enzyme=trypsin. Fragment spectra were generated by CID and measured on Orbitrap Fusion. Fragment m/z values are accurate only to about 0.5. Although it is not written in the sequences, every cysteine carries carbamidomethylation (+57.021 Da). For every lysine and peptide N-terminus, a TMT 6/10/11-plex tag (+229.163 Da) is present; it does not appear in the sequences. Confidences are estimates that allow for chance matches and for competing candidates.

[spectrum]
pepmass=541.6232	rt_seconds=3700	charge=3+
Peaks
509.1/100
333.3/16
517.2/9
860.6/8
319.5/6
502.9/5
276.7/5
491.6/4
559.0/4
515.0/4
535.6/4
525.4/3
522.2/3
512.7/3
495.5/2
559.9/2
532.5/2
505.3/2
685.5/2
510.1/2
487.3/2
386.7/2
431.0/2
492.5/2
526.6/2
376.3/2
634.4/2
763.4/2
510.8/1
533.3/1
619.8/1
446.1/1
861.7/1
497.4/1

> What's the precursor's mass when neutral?
The neutral mass is 1621.848 Da, from (m/z − 1.00728) × 3.

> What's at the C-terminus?
Lysine, symbol K.

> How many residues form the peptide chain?
Residues: 9.

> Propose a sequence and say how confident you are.
RPS[Phospho]LPEEEK (secure)

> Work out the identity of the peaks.
b3-H3PO4^2 (276.7); b4-H3PO4^2 (333.3); b6^2 (495.5); y2 (505.3); prec-H3PO4^3 (509.1); y7-H3PO4^2 (522.2)

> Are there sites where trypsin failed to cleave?
Missed sites: 0.

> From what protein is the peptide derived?
Adhesion G protein-coupled receptor B1 (Adgrb1, Q3UHD1), residues 1255 to 1263.